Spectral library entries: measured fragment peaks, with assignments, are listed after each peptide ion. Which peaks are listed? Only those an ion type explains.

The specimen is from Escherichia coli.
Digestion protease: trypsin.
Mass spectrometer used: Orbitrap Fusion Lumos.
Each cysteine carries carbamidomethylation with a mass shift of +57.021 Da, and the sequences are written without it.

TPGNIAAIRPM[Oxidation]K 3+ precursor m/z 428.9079
mz=129.102; height=461; label=y1-H2O
mz=130.086; height=91; label=y1-NH3
mz=147.113; height=123; label=y1
mz=171.113; height=373; label=a2
mz=199.108; height=189; label=b2
mz=228.134; height=146; label=a3
mz=269.125; height=562; label=internal PGN
mz=285.156; height=247; label=internal GNI
mz=356.193; height=82; label=internal GNIA
mz=366.215; height=81; label=y6²⁺
mz=369.735; height=103; label=y7-CH4SO²⁺
mz=370.172; height=94; label=b4
mz=382.209; height=328; label=internal PGNI
mz=391.201; height=138; label=y3
mz=395.226; height=999; label=y11³⁺
mz=401.734; height=270; label=y7²⁺
mz=453.246; height=97; label=internal PGNIA
mz=458.276; height=106; label=y8²⁺
mz=483.257; height=107; label=b5
mz=483.303; height=96; label=y4-CH4SO
mz=511.809; height=182; label=y10-CH4SO²⁺
mz=515.297; height=81; label=y9²⁺
mz=543.808; height=347; label=y10²⁺
mz=547.302; height=184; label=y4
mz=592.334; height=83; label=y11²⁺
mz=596.388; height=171; label=y5-CH4SO
mz=660.386; height=315; label=y5
mz=667.425; height=357; label=y6-CH4SO
mz=731.423; height=626; label=y6
mz=738.462; height=436; label=y7-CH4SO
mz=802.460; height=776; label=y7
Reliability: 99%

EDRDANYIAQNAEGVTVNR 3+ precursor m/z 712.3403
mz=175.119; height=182; label=y1
mz=200.103; height=156; label=internal AQ
mz=201.123; height=107; label=internal VT
mz=489.220; height=114; label=b8²⁺
mz=489.278; height=449; label=y4
mz=645.368; height=736; label=y6
mz=701.284; height=354; label=b6
mz=774.411; height=603; label=y7
mz=836.353; height=299; label=a7
mz=845.448; height=440; label=y8
mz=864.349; height=999; label=b7
mz=949.440; height=234; label=a8
mz=959.491; height=614; label=y9
mz=977.433; height=410; label=b8
mz=1020.472; height=101; label=a9
mz=1048.470; height=355; label=b9
mz=1070.522; height=159; label=y10-NH3
mz=1087.548; height=253; label=y10
mz=1158.585; height=272; label=y11
mz=1176.526; height=142; label=b10
Reliability: 99%

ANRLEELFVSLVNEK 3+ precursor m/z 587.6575
mz=147.113; height=59; label=y1
mz=173.128; height=71; label=internal SL-CO
mz=201.123; height=107; label=internal SL
mz=215.139; height=91; label=internal LE-CO
mz=219.149; height=150; label=internal FV-CO
mz=243.134; height=93; label=internal LE
mz=247.144; height=75; label=internal FV
mz=258.145; height=45; label=y2-H2O
mz=276.155; height=78; label=y2
mz=342.188; height=47; label=b3
mz=373.172; height=89; label=y3-NH3
mz=390.198; height=258; label=y3
mz=413.725; height=75; label=b7²⁺
mz=489.266; height=367; label=y4
mz=584.314; height=126; label=b5
mz=602.350; height=192; label=y5
mz=685.366; height=73; label=a6
mz=689.382; height=999; label=y6
mz=713.357; height=607; label=b6
mz=788.450; height=418; label=y7
mz=798.446; height=75; label=a7
mz=826.442; height=708; label=b7
mz=935.517; height=160; label=y8
mz=945.514; height=158; label=a8
mz=973.510; height=630; label=b8
mz=1072.577; height=69; label=b9
mz=1141.601; height=45; label=b10-H2O
Reliability: 99%